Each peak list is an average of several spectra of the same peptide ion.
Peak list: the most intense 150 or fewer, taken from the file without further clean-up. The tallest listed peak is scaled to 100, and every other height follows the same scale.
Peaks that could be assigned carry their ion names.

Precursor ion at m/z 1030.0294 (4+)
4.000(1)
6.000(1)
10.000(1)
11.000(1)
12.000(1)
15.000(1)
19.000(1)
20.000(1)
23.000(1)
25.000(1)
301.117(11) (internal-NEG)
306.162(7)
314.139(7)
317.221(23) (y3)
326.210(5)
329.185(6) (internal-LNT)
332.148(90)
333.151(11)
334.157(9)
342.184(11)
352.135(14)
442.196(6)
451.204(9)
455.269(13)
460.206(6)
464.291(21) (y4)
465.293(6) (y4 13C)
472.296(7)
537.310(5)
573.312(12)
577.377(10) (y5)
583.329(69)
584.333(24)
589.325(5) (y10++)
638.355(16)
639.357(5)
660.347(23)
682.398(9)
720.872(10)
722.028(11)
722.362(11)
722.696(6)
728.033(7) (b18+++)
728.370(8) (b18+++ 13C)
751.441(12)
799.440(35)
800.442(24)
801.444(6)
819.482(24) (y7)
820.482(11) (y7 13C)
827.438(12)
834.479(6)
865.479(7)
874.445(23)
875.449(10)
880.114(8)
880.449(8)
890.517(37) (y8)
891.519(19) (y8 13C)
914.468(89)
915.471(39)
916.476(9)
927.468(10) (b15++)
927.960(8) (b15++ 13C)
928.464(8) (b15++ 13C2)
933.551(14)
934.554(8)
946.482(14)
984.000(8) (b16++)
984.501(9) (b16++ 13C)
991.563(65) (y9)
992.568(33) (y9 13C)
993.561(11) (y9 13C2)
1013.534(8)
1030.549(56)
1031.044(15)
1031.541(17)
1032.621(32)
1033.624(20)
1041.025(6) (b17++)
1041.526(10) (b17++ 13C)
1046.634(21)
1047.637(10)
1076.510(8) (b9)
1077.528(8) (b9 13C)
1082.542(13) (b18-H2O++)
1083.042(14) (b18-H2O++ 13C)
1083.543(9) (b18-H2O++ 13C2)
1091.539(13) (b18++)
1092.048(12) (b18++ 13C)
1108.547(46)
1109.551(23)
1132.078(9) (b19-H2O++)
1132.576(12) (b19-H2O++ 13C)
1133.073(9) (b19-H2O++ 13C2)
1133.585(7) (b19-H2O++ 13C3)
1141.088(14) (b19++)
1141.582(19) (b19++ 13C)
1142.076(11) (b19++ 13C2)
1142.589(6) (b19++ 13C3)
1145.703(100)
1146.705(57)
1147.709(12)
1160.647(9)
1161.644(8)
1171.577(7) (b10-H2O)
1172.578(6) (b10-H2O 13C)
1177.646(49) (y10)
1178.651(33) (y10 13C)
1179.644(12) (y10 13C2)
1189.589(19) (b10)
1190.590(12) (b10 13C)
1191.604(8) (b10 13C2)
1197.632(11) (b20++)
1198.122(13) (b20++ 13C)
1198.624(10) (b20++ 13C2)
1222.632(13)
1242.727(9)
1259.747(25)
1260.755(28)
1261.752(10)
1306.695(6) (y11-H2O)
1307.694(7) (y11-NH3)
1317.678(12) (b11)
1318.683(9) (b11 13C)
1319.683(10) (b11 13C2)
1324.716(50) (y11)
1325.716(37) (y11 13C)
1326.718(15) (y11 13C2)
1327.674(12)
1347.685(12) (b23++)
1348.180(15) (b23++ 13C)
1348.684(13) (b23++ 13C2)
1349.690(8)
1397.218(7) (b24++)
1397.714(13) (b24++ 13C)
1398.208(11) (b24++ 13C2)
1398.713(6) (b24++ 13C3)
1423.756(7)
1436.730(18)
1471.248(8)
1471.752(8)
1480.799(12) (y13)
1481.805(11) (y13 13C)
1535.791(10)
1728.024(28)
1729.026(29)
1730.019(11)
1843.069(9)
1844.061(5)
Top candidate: EKFDLDEAQLKPYFELNTVLNEGVFWTANQLFGIK [secure]
PTMs: none
Intensity explained: 40%
Backbone bonds with an ion: 19 of 34
Taxon: Escherichia coli
Stretches of unproven order: E1-Q9, P12-E15, N21-E22, N29-Q30, G33-K35

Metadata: Sample species: Escherichia coli. Acquired with HCD fragmentation.